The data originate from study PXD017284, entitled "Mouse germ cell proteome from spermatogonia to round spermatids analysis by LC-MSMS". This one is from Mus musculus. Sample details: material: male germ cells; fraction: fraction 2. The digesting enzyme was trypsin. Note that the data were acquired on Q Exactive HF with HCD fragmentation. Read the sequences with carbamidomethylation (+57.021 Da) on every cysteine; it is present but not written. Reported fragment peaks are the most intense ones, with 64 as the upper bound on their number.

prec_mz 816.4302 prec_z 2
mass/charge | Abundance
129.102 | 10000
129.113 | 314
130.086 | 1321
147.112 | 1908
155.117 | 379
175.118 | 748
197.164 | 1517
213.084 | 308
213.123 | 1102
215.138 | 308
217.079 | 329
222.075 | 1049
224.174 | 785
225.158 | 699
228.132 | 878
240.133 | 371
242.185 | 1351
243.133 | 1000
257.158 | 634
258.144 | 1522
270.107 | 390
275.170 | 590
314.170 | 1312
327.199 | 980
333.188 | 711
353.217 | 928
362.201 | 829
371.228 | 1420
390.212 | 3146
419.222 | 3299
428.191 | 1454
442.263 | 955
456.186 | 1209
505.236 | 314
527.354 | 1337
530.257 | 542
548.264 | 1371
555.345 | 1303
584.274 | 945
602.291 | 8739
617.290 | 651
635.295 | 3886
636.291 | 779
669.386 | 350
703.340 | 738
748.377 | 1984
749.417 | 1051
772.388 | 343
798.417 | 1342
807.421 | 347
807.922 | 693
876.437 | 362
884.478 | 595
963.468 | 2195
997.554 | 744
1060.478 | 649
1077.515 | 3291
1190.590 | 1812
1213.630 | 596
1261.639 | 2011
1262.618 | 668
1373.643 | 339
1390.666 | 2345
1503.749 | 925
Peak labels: 147.112 [y(1)+ +K] | 275.170 [y(2)+ +Q] | 362.201 [y(3)+ +S] | 419.222 [y(4)+ +G] | 548.264 [y(5)+ +E] | 635.295 [y(6)+ +S] | 748.377 [y(7)+ +L] | 876.437 [y(8)+ +Q] | 963.468 [y(9)+ +S] | 1077.515 [y(10)+ +N] | 1190.590 [y(11)+ +L] | 1261.639 [y(12)+ +A] | 1390.666 [y(13)+ +E] | 1503.749 [y(14)+ +L] | 242.185 [b(2)+ +KL] | 371.228 [b(3)+ +E] | 442.263 [b(4)+ +A] | 555.345 [b(5)+ +L] | 669.386 [b(6)+ +N] | 884.478 [b(8)+ +SQ] | 997.554 [b(9)+ +L] | 1213.630 [b(11)+ +SE] | 129.102 [y(1)-H2O+] | 130.086 [y(1)-NH3+] | 257.158 [y(2)-H2O+] | 258.144 [y(2)-NH3+] | 530.257 [y(5)-H2O+] | 617.290 [y(6)-H2O+] | 1060.478 [y(10)-NH3+] | 1373.643 [y(13)-NH3+] | 224.174 [b(2)-H2O+] | 225.158 [b(2)-NH3+] | 353.217 [b(3)-H2O+] | 527.354 [a(5)+] | 807.421 [prec-H2O++] | 807.922 [prec-NH3++] | 215.138 [internal LE-CO] | 217.079 [internal SE] | 228.132 [internal LN] | 243.133 [internal LE] | 314.170 [internal LEA]
Top candidate: KLEALNSQLSEGSQK
Assignment confidence: 0.99
Share of listed intensity explained: 67%
Bonds covered: 14 of 14
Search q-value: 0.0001
From protein: Meiotic nuclear division protein 1 homolog (Mnd1, Q8K396)
Position in protein: 85-99
Observed mass: 1630.846 Da